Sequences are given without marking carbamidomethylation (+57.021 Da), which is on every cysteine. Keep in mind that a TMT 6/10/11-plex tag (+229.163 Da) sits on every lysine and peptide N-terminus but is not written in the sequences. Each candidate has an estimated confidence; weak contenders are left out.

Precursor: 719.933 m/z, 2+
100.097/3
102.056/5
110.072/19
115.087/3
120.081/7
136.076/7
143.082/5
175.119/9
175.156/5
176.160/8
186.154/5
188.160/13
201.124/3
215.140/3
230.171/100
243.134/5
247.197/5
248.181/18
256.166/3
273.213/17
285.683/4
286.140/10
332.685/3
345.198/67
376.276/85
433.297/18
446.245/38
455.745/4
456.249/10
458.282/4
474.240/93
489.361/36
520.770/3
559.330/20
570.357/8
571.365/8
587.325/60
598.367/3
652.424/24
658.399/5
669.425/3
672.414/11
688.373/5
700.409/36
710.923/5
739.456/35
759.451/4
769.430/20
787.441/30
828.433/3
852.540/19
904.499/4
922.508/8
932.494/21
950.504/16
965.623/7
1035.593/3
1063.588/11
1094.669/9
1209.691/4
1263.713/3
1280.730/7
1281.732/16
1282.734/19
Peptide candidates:
1. DELLSYIK (99%)
Theoretical neutral mass: 1437.8485 Da
Matched intensity: 75%
Backbone bonds with an ion: 7 of 7
Taxon: Mus musculus
Fragment assignments: 102.056 Imm-E, 136.076 Imm-Y, 201.124 internal-LS, 215.140 internal-EL-CO, 230.171 cleaved tag, 243.134 internal-EL, 345.198 b1, 376.276 y1, 446.245 a2, 474.240 b2, 489.361 y2, 559.330 a3, 587.325 b3, 652.424 y3, 672.414 a4, 700.409 b4, 710.923 precursor-H2O²⁺, 739.456 y4, 759.451 a5, 769.430 b5-H2O, 787.441 b5, 852.540 y5, 922.508 a6, 932.494 b6-H2O, 950.504 b6, 965.623 y6, 1035.593 a7, 1063.588 b7, 1094.669 y7

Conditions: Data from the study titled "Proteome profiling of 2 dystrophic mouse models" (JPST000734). In terms of species, the sample is from Mus musculus. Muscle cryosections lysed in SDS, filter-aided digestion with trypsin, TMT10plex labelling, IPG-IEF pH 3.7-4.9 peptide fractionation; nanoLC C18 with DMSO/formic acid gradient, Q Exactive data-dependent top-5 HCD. Recorded for this sample: strain: C57BL/6 background; material: tibialis anterior muscle; health: mixed: healthy and Duchenne muscular dystrophy models; time: 16 weeks of age; multiplexed genotypes: wild type, mdx, mdx52 (3 mice each); fraction: IEF fraction 33. The digestion used trypsin. Fragmentation: HCD; instrument: Q Exactive.